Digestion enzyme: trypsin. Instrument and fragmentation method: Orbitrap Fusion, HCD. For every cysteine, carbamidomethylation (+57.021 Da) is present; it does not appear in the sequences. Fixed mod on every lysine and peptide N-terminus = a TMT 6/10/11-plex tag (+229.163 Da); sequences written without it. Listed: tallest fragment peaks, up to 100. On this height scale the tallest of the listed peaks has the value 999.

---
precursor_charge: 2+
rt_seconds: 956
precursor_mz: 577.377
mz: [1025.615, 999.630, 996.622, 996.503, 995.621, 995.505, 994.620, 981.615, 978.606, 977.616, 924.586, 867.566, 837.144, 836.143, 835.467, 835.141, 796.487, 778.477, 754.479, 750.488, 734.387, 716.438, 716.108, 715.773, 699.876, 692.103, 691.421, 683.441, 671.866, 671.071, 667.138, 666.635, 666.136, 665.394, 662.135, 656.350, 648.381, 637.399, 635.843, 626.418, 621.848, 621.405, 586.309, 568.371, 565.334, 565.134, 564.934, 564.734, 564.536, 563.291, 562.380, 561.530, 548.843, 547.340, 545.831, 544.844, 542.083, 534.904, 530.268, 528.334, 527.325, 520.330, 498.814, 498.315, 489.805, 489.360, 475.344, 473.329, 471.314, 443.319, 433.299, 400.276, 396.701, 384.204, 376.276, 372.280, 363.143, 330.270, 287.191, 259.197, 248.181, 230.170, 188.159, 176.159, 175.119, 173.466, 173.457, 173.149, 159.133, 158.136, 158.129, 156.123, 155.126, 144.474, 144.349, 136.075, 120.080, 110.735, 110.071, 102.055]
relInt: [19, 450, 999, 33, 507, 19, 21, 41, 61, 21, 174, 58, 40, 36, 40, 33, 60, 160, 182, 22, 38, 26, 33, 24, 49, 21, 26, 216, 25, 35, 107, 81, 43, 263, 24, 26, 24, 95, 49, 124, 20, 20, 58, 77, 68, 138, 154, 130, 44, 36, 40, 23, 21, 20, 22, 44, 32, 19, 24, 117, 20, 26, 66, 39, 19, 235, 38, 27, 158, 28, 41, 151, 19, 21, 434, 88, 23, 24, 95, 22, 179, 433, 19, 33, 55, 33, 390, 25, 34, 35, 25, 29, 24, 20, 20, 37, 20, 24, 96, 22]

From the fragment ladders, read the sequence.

The precursor appears at m/z 577.377 with charge 2+; its neutral mass is 1152.739 Da.

Beginning at water plus a proton (19.018), read the y ions from the C-terminus:
y1 376.276: +357.258 = K(+229.16)
y2 489.360: +113.084 = L/I
y3 626.418: +137.058 = H
y4 683.441: +57.023 = G
y5 754.479: +71.038 = A
y6 867.566: +113.087 = L/I
Between the last y ion and the whole peptide (MH+): 286.18 = G with the terminal +229.16

The b ladder begins at 1.007 (a proton) and is read from the N-terminus:
b1 287.191: +286.184 = G with the terminal +229.16
b2 400.276: +113.085 = L/I
b3 471.314: +71.038 = A
b4 528.334: +57.020 = G
b5 665.394: +137.060 = H
b6 778.477: +113.083 = L/I
What is left from the last b ion to MH+ less water: 357.26 = K(+229.16)

Matched peptide: GLAGHLK. Calculated mass: 1152.738 Da. The ladders do not distinguish L from I.

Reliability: 99%
Explained peaks: H immonium at 110.071, intact tag at 230.170, a(1) at 259.197, b(1) at 287.191, a(2) at 372.280, y(1) at 376.276, b(2) at 400.276, a(3) at 443.319, b(3) at 471.314, y(2) at 489.360, b(4) at 528.334, precursor-18^2 at 568.371, y(3) at 626.418, a(5) at 637.399, b(5) at 665.394, y(4) at 683.441, a(6) at 750.488, y(5) at 754.479, b(6) at 778.477, y(6) at 867.566